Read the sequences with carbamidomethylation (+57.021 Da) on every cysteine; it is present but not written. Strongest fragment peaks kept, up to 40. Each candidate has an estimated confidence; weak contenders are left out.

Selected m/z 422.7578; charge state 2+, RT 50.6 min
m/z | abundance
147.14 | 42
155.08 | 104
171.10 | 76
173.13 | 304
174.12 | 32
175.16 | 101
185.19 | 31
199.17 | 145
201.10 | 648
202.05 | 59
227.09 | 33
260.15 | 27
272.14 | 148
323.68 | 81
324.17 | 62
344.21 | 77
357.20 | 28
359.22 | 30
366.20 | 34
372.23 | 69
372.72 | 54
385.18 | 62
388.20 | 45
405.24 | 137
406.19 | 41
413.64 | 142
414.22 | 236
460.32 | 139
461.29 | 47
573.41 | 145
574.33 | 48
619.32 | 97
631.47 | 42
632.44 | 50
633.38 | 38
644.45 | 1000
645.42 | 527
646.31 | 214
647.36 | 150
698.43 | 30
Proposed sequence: AEALTVLK - confident
PTMs: none
Elemental formula: C38H69N9O12
Error: -6.5 ppm
Bond coverage: 6 of 7
Source protein: Vesicle-fusing ATPase (AB1Y20_018305, A0AB34JP80)
Location: 660-667
Taxon: Prymnesium parvum
Residues the ladder does not order: A1-E2
Peak assignments: 147.14 y1; 173.13 a2; 201.10 b2; 260.15 y2; 272.14 b3; 357.20 a4; 359.22 y3; 385.18 b4; 413.64 prec-H2O++; 460.32 y4; 461.29 y4 iso1; 573.41 y5; 574.33 y5 iso1; 644.45 y6; 645.42 y6 iso1; 698.43 b7

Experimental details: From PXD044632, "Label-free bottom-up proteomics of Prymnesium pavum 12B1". Origin (species): Prymnesium parvum. Sample details: strain: 12B1; material: lyophilized cell pellet; extract: tryptic peptides (urea/SDS lysate). The peptides come from proteins digested with trypsin. Fragmentation by CID; spectra measured on Orbitrap Fusion. Fragment m/z values are accurate only to about 0.5.